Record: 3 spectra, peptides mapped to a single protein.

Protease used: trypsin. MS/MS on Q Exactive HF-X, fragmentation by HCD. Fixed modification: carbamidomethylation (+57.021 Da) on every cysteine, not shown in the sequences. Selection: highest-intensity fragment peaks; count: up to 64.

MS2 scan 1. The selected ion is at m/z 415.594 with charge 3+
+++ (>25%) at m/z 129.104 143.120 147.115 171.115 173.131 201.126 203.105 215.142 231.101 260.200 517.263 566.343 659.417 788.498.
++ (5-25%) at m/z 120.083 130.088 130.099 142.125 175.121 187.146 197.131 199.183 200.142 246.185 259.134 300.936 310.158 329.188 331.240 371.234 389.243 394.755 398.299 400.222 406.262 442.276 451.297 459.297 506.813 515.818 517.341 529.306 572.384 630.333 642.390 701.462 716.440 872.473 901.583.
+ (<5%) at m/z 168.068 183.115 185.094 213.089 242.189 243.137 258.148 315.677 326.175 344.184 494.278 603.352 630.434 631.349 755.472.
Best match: ITELSALKEIK [0.99]
Fragment assignments: 129.10 y1-H2O; 130.09 y1-NH3; 147.12 y1; 187.15 a2; 197.13 b2-H2O; 215.14 b2; 242.19 y2-H2O; 260.20 y2; 326.18 b3-H2O; 344.18 b3; 371.23 y3-H2O; 389.24 y3; 394.76 y7++; 451.30 y8++; 506.81 y9-H2O++; 515.82 y9++; 517.34 y4; 566.34 y10++; 630.43 y5; 701.46 y6; 788.50 y7; 901.58 y8

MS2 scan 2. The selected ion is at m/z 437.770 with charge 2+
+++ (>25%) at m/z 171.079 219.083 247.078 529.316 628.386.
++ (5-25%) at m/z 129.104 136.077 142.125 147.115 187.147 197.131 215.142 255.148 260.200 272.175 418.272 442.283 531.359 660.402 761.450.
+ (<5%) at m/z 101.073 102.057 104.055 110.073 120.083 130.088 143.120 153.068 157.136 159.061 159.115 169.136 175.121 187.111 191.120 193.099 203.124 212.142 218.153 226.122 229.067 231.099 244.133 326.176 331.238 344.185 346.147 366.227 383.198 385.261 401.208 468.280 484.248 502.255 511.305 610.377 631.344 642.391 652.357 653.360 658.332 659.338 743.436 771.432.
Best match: ITELSALK [0.99]
Fragment assignments: 102.06 imm. E; 129.10 y1-H2O; 130.09 y1-NH3; 147.12 y1; 187.15 a2; 197.13 b2-H2O; 215.14 b2; 260.20 y2; 326.18 b3-H2O; 331.24 y3; 344.19 b3; 418.27 y4; 531.36 y5; 642.39 y6-H2O; 660.40 y6; 743.44 y7-H2O; 761.45 y7
Probably co-isolated: DMVSGLPR/2 at m/z 437.73, with 175.12 y1; 247.08 b2; 272.18 y2; 346.15 b3; 385.26 y3; 442.28 y4; 529.32 y5; 628.39 y6

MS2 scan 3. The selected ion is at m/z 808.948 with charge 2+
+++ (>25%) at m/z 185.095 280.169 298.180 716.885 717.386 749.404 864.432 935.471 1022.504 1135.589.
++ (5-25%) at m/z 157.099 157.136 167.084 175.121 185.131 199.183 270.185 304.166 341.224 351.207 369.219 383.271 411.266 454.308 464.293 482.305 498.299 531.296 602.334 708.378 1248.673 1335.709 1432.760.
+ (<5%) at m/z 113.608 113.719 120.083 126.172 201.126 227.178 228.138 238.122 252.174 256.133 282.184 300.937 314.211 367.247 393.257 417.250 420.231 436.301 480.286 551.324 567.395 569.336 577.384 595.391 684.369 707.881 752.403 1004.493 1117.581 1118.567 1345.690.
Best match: IAPSILSADFANLER [0.99]
Fragment assignments: 120.08 imm. F; 157.10 int PS-CO; 157.14 a2; 167.08 int PS-H2O; 175.12 y1; 185.10 int PS; 185.13 b2; 199.18 int IL-CO; 201.13 int SI; 227.18 int IL; 228.14 int NL; 238.12 int APS-H2O; 256.13 int APS; 280.17 int PSI-H2O; 282.18 b3; 298.18 int PSI; 304.17 y2; 314.21 int SIL; 341.22 a4; 351.21 b4-H2O; 369.22 b4; 411.27 int PSIL; 417.25 y3; 454.31 a5; 464.29 b5-H2O; 482.31 b5; 498.30 int PSILS; 531.30 y4; 567.40 a6; 569.34 int PSILSA; 577.38 b6-H2O; 595.39 b6; 602.33 y5; 707.88 y13-H2O++; 708.38 y13-NH3++; 716.89 y13++; 717.39 y13++ isotope; 749.40 y6; 752.40 y14++; 864.43 y7; 935.47 y8; 1004.49 y9-H2O; 1022.50 y9; 1117.58 y10-H2O; 1118.57 y10-NH3; 1135.59 y10; 1248.67 y11; 1335.71 y12; 1432.76 y13

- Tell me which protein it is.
  Ribulose-phosphate 3-epimerase (rpe, A0AAW9K3K8, Carnobacterium maltaromaticum).

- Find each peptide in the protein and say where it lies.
  IAPSILSADFANLER (3-17), ITELSALK (154-161), ITELSALKEIK (154-164).

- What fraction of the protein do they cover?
  12%, that is 26 of 216 residues.